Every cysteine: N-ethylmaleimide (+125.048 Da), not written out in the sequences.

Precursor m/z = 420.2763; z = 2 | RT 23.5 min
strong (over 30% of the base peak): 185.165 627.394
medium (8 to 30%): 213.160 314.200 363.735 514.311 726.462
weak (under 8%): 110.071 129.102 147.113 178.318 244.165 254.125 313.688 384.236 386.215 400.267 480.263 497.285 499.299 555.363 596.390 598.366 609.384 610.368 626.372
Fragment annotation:
147.11	y1+ +K
244.17	y2+ +P
400.27	y3+ +R
514.31	y4+ +N
627.39	y5+ +L
314.20	y5++
726.46	y6+ +V
363.74	y6++
213.16	b2+ +LV
596.39	b5+ +LNR
129.10	y1-H2O+
497.29	y4-NH3+
610.37	y5-NH3+
185.17	a2+
384.24	internal LNR
Interpretation: LVLNRPK - very high
Molecular formula: C38H70N12O9 | Mass error: -1.0 ppm | Backbone bonds with an ion: 6 of 6 | Measured neutral mass: 838.538 Da | Residues whose order the peaks leave open: none

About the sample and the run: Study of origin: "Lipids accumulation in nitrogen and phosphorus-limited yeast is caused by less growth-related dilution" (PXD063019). The study covers Yarrowia lipolytica and Rhodotorula toruloides. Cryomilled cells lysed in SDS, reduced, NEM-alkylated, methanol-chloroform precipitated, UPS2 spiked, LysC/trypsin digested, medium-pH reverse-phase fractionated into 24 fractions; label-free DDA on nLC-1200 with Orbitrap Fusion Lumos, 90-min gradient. Enzyme: trypsin. Peptides were fragmented with HCD.